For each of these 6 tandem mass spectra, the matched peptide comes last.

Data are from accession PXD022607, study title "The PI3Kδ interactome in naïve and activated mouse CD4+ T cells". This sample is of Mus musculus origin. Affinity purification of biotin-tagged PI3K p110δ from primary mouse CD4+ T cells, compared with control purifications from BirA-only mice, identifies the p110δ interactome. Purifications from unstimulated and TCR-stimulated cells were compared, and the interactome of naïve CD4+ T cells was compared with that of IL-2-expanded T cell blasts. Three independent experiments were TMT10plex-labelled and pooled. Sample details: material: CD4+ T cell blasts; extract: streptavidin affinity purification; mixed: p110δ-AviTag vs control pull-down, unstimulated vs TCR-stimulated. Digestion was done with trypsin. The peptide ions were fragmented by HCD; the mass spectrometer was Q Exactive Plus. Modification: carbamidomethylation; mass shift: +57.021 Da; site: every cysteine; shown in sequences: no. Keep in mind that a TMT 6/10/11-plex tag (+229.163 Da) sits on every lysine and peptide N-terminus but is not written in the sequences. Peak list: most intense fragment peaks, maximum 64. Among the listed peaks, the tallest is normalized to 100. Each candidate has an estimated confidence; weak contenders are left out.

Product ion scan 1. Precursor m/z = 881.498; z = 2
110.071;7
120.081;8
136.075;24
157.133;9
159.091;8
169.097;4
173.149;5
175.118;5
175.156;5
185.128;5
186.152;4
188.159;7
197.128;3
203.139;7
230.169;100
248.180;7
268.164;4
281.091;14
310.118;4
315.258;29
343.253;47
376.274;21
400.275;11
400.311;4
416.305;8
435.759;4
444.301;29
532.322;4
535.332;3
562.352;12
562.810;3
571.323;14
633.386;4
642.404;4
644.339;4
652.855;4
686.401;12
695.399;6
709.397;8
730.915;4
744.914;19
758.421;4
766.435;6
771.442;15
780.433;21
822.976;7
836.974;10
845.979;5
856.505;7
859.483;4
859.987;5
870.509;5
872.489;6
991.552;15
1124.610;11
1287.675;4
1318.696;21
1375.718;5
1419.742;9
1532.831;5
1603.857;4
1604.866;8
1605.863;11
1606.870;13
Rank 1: LTPTEVRDYLAAIA
Confidence: 0.99
Peak assignments: 136.075 = imm. Y; 185.128 = y2-H2O+; 203.139 = y2+; 230.169 = tag ion; 315.258 = a1+; 343.253 = b1+; 416.305 = a2+; 444.301 = b2+; 562.810 = b8-NH3++; 571.323 = b8++; 642.404 = b4+; 644.339 = b9-NH3++; 652.855 = b9++; 709.397 = b10++; 744.914 = b11++; 771.442 = b5+; 780.433 = b12++; 836.974 = b13++; 870.509 = b6+; 872.489 = precursor-H2O++; 991.552 = y9+; 1124.610 = b8-NH3+; 1287.675 = b9-NH3+; 1318.696 = y12+; 1419.742 = y13+

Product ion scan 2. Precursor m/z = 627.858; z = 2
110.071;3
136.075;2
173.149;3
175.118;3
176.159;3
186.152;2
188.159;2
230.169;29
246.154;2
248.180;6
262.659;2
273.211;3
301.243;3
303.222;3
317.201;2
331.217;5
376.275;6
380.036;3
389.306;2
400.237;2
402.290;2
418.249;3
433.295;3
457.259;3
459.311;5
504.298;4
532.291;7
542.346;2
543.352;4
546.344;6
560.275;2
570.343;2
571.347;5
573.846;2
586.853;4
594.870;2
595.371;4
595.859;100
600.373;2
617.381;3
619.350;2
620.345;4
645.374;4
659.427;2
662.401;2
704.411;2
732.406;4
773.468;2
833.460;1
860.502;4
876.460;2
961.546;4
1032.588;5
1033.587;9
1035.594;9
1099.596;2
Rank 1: TSNLSM(ox)K
Confidence: 0.90
Peak assignments: 230.169 = tag ion; 303.222 = a1+; 331.217 = b1+; 376.275 = y1+; 400.237 = b2-H2O+; 418.249 = b2+; 459.311 = y2-CH4SO+; 504.298 = a3+; 532.291 = b3+; 546.344 = y3-CH4SO+; 595.859 = precursor-CH4SO++; 617.381 = a4+; 619.350 = precursor-NH3++; 645.374 = b4+; 659.427 = y4-CH4SO+; 704.411 = a5+; 732.406 = b5+; 773.468 = y5-CH4SO+; 860.502 = y6-CH4SO+

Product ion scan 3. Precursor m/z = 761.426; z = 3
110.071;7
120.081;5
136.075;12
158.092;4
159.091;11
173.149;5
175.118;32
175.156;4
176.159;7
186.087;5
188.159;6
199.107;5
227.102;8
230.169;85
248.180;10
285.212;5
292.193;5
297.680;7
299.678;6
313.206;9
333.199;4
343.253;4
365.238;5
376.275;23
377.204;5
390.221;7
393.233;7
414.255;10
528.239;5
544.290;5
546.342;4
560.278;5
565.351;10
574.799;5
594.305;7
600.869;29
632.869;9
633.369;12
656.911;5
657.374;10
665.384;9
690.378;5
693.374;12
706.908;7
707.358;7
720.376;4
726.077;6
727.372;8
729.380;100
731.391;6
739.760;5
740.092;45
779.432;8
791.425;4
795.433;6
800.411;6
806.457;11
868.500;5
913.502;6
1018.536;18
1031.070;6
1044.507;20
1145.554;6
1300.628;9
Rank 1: YGSGVLPDAPKEM(ox)SK
Confidence: 0.90
Peak assignments: 136.075 = imm. Y; 230.169 = tag ion; 365.238 = a1+; 376.275 = y1+; 393.233 = b1+; 546.342 = y3-CH4SO+; 594.305 = b4+; 600.869 = y7-CH4SO++; 632.869 = y7++; 633.369 = y7++ isotope; 665.384 = a5+; 690.378 = y8++; 693.374 = b5+; 740.092 = precursor-CH4SO+++; 806.457 = b6+; 1018.536 = b8+

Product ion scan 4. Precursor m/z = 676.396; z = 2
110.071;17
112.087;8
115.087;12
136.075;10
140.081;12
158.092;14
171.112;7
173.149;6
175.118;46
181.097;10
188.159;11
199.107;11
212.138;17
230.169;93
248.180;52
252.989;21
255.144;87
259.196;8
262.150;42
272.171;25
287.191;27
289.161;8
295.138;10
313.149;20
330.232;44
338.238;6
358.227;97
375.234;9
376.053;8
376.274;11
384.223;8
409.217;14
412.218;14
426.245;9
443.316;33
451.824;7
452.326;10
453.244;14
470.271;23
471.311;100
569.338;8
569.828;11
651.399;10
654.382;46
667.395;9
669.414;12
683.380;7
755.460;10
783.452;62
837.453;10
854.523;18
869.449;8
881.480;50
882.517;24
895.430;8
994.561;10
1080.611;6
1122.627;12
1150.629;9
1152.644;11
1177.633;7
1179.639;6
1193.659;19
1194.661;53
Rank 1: GALPTNVPTPR
Confidence: 0.99
Peak assignments: 112.087 = imm. R-NH3; 158.092 = y1-NH3+; 171.112 = PT-CO internal; 175.118 = y1+; 181.097 = PT-H2O internal; 199.107 = PT internal; 230.169 = tag ion; 255.144 = y2-NH3+; 259.196 = a1+; 272.171 = y2+; 287.191 = b1+; 295.138 = PTN-H2O internal; 313.149 = PTN internal; 330.232 = a2+; 358.227 = b2+; 412.218 = PTNV internal; 443.316 = a3+; 453.244 = y4-NH3+; 470.271 = y4+; 471.311 = b3+; 569.338 = y5+; 651.399 = b5-H2O+; 667.395 = precursor-H2O++; 669.414 = b5+; 683.380 = y6+; 755.460 = a6+; 783.452 = b6+; 854.523 = a7+; 881.480 = y8+; 882.517 = b7+; 994.561 = y9+; 1080.611 = b9+

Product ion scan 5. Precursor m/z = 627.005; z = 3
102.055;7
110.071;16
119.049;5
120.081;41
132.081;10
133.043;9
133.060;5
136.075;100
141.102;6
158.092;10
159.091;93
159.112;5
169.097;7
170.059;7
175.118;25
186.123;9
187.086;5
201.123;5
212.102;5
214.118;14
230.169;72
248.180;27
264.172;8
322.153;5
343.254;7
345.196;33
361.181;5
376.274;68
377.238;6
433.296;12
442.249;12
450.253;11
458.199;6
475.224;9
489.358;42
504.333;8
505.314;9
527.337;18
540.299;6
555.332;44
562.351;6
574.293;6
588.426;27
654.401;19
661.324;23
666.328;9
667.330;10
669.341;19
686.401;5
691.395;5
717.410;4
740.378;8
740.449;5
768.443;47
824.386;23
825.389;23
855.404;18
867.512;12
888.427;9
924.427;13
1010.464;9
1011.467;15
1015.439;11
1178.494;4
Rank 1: FYEADCYIVLK
Confidence: 0.99
Peak assignments: 102.055 = imm. E; 120.081 = imm. F; 133.043 = imm. C(cam); 136.075 = imm. Y; 230.169 = tag ion; 376.274 = y1+; 377.238 = b1+; 489.358 = y2+; 540.299 = b2+; 588.426 = y3+; 669.341 = b3+; 740.378 = b4+; 855.404 = b5+; 1015.439 = b6+; 1178.494 = b7+

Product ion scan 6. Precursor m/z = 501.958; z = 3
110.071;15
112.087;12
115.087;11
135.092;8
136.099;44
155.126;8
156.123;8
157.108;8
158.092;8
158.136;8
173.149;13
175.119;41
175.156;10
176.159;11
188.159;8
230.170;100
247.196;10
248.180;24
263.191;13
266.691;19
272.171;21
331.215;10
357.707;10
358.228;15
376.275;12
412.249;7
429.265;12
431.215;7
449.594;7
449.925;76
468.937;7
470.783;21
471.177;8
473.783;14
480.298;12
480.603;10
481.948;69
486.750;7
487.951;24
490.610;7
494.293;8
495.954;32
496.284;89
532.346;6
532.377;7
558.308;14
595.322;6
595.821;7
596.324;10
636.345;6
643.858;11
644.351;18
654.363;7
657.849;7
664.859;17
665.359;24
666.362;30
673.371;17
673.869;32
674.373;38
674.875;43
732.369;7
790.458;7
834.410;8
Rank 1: QAEREEKR
Confidence: 0.99
Peak assignments: 112.087 = imm. R-NH3; 157.108 = y1-H2O+; 158.092 = y1-NH3+; 175.119 = y1+; 230.170 = tag ion; 266.691 = y2++; 331.215 = y3++; 357.707 = b4++; 358.228 = b1+; 429.265 = b2+; 473.783 = y5++; 486.750 = b6++; 495.954 = precursor-H2O+++; 496.284 = precursor-NH3+++; 532.377 = y2+; 558.308 = b3+; 790.458 = y4+